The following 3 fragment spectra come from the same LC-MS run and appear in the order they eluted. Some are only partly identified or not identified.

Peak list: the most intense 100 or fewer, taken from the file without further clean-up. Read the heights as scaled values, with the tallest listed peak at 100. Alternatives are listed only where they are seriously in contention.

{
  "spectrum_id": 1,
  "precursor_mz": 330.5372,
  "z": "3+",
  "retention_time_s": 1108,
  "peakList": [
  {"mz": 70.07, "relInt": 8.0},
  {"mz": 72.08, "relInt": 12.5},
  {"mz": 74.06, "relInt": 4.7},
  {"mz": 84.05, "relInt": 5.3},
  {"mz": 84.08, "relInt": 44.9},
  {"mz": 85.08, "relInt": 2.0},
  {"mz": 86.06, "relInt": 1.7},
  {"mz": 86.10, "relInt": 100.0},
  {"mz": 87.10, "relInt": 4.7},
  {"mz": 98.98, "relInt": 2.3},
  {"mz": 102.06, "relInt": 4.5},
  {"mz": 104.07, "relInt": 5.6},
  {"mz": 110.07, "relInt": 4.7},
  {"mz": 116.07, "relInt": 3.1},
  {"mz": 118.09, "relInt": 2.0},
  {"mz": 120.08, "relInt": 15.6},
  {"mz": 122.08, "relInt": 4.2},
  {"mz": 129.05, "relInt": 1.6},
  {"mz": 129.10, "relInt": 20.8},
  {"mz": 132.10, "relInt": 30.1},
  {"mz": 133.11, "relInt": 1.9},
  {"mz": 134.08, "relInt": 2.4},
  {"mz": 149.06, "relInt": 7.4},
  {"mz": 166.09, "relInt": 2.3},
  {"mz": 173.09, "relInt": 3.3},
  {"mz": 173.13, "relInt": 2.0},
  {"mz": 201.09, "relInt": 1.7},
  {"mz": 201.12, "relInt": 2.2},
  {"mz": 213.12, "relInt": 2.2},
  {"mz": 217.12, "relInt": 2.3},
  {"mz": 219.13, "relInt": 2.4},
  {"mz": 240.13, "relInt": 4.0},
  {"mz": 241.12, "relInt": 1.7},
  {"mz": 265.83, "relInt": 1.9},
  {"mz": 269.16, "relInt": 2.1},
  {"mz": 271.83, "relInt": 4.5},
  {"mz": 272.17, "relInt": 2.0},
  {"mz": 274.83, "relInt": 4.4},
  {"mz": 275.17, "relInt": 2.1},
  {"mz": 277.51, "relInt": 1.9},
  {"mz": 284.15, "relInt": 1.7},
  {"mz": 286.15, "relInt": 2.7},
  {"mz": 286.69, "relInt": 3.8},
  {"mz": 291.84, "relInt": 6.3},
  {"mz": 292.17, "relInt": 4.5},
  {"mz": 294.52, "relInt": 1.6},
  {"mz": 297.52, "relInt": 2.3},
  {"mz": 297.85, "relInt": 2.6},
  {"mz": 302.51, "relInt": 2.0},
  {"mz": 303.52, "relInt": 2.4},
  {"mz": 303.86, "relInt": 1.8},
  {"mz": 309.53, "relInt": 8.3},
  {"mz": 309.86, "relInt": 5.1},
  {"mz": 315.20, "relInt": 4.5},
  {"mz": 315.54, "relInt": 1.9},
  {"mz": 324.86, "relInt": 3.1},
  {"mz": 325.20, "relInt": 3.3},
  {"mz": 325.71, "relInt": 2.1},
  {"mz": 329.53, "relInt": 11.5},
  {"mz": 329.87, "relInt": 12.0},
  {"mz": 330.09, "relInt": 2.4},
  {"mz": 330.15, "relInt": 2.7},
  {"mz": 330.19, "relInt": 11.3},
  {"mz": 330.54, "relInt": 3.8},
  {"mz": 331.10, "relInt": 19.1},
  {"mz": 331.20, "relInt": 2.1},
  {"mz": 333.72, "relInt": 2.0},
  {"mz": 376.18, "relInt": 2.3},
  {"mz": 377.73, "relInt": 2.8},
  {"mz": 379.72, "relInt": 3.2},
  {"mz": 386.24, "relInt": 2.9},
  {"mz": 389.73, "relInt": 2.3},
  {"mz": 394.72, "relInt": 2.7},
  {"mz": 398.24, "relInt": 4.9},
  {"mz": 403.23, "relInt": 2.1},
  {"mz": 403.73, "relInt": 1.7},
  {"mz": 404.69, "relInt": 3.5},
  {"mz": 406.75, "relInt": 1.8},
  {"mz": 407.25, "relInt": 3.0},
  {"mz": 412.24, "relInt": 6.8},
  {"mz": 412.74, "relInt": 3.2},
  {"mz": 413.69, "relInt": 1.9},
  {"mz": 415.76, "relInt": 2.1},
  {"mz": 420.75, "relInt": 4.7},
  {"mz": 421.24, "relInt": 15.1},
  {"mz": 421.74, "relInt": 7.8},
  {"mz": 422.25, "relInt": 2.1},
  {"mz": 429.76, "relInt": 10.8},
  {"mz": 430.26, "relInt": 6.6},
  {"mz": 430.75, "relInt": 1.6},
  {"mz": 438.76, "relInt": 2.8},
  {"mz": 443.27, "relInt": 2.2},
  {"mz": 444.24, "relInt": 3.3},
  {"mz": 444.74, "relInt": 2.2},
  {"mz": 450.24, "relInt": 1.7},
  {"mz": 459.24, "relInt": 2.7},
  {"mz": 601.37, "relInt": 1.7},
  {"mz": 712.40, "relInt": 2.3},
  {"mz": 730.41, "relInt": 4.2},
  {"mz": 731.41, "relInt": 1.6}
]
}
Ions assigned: 132.10 = y1+ +L | 219.13 = y2+ +S | 386.24 = b3+ +KEK | 429.76 = b8++ | 201.12 = y2-H2O+ | 240.13 = b2-H2O+ | 241.12 = b2-NH3+ | 333.72 = b6-H2O++ | 377.73 = b7-NH3++ | 420.75 = b8-H2O++ | 421.24 = b8-NH3++ | 324.86 = precursor-NH3+++ | 330.54 = precursor+++ | 84.05 = immonium E-H2O | 84.08 = immonium K-NH3 | 86.10 = immonium L/I | 102.06 = immonium E | 85.08 = immonium K-NH3 isotope | 87.10 = immonium L/I isotope | 133.11 = y1+ isotope | 325.20 = precursor-NH3+++ isotope | 421.74 = b8-NH3++ isotope | 422.25 = b8-NH3++ 2nd isotope | 430.26 = b8++ isotope | 430.75 = b8++ 2nd isotope
First choice: KEKGKISSL
Estimated probability: 75%

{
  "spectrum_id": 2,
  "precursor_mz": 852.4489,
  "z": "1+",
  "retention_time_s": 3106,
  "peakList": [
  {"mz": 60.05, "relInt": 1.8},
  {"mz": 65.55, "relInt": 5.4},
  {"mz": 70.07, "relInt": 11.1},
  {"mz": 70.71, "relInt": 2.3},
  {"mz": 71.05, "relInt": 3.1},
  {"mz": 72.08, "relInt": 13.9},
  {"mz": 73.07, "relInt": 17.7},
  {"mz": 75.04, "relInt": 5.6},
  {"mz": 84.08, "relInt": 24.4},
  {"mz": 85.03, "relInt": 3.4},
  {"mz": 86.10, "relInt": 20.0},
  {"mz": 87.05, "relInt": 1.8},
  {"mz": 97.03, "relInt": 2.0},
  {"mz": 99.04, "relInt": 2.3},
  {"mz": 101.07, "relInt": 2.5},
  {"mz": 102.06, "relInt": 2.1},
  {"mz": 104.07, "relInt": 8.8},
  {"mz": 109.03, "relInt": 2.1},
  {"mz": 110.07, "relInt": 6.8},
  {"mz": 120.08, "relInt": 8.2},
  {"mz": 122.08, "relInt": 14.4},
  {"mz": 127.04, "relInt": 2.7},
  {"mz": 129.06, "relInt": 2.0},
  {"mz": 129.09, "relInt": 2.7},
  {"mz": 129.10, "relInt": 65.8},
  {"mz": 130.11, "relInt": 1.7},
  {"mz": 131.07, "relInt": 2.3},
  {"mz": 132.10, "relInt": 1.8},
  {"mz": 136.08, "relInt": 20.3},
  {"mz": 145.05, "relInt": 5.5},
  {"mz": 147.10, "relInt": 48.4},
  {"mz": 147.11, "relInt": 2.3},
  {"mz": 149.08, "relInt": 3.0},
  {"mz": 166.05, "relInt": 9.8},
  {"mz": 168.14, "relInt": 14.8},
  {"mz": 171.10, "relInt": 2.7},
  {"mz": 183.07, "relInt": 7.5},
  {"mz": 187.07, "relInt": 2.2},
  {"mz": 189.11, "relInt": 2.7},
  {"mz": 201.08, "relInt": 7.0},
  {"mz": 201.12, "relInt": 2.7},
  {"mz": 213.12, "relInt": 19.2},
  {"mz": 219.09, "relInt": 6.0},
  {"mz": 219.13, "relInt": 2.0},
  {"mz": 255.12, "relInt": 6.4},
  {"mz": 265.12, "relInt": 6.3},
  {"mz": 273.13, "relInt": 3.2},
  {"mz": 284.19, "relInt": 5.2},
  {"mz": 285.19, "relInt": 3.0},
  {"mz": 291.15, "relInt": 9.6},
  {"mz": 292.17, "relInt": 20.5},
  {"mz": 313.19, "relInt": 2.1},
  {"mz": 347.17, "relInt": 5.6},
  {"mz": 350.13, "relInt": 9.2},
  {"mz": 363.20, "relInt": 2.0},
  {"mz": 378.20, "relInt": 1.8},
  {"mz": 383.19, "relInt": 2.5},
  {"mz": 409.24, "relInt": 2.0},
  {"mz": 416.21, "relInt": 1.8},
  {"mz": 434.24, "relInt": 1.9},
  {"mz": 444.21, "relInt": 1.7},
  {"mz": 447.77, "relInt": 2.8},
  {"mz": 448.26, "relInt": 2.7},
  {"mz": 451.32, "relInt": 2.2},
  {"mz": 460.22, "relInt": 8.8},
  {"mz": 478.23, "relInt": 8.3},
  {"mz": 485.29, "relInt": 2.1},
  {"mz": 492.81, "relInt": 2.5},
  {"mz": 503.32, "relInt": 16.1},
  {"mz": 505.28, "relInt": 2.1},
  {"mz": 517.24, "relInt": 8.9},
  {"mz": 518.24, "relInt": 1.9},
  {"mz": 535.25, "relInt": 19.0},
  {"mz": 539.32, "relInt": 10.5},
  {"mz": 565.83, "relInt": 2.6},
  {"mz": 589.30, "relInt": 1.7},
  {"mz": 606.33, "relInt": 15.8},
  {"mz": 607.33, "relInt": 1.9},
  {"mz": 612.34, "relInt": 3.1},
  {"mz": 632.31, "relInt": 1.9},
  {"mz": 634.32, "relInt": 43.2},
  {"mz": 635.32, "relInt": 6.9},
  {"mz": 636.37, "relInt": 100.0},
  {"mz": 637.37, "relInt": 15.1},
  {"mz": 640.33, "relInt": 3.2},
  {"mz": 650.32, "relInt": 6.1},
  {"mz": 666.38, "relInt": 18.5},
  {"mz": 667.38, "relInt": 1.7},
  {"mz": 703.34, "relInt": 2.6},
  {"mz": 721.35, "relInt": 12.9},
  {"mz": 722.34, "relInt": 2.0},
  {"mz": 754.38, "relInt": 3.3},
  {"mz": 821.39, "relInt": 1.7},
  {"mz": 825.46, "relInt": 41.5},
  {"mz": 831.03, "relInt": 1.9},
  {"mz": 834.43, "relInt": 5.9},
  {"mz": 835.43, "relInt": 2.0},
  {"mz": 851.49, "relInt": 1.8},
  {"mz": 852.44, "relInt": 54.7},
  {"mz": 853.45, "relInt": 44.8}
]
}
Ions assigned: 132.10 = y1+ +L | 219.13 = y2+ +S | 503.32 = y5+ +KGV | 666.38 = y6+ +Y | 187.07 = b2+ +AD | 350.13 = b3+ +Y | 478.23 = b4+ +K | 535.25 = b5+ +G | 634.32 = b6+ +V | 721.35 = b7+ +S | 201.12 = y2-H2O+ | 460.22 = b4-H2O+ | 517.24 = b5-H2O+ | 703.34 = b7-H2O+ | 606.33 = a6+ | 834.43 = precursor-H2O+ | 285.19 = internal KGV | 448.26 = internal YKGV | 60.05 = immonium S | 72.08 = immonium V | 84.08 = immonium K-NH3 | 86.10 = immonium L/I | 136.08 = immonium Y | 518.24 = b5-H2O+ isotope | 607.33 = a6+ isotope | 635.32 = b6+ isotope | 667.38 = y6+ isotope | 835.43 = precursor-H2O+ isotope
First choice: ADYKGVSL
Estimated probability: 99%
Protein: Alpha-tocopherol transfer protein-like (TTPAL, Q9BTX7); Residues: 187-194; Organism: Homo sapiens

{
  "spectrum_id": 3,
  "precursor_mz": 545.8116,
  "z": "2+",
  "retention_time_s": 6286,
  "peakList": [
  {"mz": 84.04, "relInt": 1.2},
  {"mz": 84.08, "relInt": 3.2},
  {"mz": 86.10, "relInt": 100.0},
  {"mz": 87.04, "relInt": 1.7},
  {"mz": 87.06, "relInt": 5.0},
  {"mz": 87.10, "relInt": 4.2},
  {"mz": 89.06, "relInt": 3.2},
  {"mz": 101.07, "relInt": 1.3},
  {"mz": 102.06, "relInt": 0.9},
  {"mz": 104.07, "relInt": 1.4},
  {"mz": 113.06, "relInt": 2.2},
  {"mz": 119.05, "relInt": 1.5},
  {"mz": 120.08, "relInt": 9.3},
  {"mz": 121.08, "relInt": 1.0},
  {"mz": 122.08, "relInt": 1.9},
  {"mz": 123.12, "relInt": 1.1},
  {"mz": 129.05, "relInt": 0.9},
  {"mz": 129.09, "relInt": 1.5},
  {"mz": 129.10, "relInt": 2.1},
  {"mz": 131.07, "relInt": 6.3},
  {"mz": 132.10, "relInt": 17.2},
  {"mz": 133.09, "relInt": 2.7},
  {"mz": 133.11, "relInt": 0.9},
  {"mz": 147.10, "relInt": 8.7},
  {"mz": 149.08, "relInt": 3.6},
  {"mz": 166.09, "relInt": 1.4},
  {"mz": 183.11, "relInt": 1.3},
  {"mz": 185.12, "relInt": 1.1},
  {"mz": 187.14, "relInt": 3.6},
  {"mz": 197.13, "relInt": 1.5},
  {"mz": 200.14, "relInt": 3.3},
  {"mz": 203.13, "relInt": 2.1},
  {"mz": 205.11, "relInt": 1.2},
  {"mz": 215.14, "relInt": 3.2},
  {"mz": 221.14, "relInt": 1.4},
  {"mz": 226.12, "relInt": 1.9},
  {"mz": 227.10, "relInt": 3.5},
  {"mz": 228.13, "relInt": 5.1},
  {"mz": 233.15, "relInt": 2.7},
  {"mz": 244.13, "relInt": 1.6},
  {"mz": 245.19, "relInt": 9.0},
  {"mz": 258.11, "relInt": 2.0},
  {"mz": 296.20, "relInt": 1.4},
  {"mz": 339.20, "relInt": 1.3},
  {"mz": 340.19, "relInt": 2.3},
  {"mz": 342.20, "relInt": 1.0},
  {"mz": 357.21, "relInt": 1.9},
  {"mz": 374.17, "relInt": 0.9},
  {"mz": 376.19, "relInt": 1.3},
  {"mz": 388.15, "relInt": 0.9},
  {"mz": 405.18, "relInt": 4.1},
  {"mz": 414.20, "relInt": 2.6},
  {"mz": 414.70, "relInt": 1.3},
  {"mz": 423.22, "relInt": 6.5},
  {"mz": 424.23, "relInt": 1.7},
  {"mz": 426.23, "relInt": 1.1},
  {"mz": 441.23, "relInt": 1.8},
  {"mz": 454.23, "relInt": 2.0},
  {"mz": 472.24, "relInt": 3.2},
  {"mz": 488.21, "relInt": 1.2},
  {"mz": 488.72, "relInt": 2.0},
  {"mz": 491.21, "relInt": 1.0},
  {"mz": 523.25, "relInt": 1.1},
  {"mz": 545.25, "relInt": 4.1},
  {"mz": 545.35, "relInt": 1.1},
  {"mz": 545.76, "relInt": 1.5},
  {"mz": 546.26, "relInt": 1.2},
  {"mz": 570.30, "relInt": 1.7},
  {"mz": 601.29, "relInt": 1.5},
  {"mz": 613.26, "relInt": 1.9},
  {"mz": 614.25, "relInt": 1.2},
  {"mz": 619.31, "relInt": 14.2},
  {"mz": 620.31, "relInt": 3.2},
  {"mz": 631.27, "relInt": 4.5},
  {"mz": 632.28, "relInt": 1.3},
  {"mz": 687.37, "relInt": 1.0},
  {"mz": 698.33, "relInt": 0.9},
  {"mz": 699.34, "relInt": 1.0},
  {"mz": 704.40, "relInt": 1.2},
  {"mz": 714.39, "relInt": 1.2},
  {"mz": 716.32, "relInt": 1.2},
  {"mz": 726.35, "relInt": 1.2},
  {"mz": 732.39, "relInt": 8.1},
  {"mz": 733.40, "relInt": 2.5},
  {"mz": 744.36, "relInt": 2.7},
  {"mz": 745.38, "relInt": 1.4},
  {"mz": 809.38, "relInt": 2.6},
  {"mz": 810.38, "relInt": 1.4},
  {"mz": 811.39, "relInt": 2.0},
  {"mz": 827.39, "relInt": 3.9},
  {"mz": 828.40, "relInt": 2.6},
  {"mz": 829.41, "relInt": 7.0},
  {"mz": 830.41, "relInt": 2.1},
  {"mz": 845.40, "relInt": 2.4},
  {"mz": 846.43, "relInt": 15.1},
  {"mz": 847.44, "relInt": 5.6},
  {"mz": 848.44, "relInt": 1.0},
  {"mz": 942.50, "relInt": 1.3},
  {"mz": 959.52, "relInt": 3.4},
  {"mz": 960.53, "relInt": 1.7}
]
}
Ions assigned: 132.10 = y1+ +L | 245.19 = y2+ +L | 244.13 = b2+ +KD | 357.21 = b3+ +L | 472.24 = b4+ +D | 619.31 = b5+ +F | 732.39 = b6+ +I | 846.43 = b7+ +N | 959.52 = b8+ +L | 342.20 = y3-NH3+ | 226.12 = b2-H2O+ | 227.10 = b2-NH3+ | 339.20 = b3-H2O+ | 340.19 = b3-NH3+ | 454.23 = b4-H2O+ | 601.29 = b5-H2O+ | 829.41 = b7-NH3+ | 942.50 = b8-NH3+ | 704.40 = a6+ | 200.14 = internal IN-CO | 228.13 = internal IN | 376.19 = internal LDF | 491.21 = internal DLDF | 84.08 = immonium K-NH3 | 86.10 = immonium L/I | 87.06 = immonium N | 120.08 = immonium F | 87.10 = immonium L/I isotope | 121.08 = immonium F isotope | 133.11 = y1+ isotope | 620.31 = b5+ isotope | 733.40 = b6+ isotope | 830.41 = b7-NH3+ isotope | 847.44 = b7+ isotope | 848.44 = b7+ 2nd isotope | 960.53 = b8+ isotope
First choice: KDLDFINLL
Estimated probability: 99%
Protein: Chitinase-3-like protein 2 (CHI3L2, Q15782); Residues: 202-210; Organism: Homo sapiens

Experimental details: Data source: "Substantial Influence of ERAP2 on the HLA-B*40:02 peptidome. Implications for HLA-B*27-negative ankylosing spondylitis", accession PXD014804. Biological source: Homo sapiens. HLA class I peptides immunopurified from 1x10^9 cells with W6/32 antibody, eluted with 1% TFA, 5 kDa filtered; Reprosil C18-Aqua capillary column, 180 min 7-40% acetonitrile gradient, Q Exactive Plus data-dependent MS/MS. Recorded for this sample: strain: HMy2.C1R transfected with HLA-B*40:02; material: B lymphoblastoid cells; extract: HLA class I-bound peptides (W6/32 immunoaffinity, acid elution). Keep in mind that nobody digested this sample with a protease before measuring it. Fragmentation mode: HCD.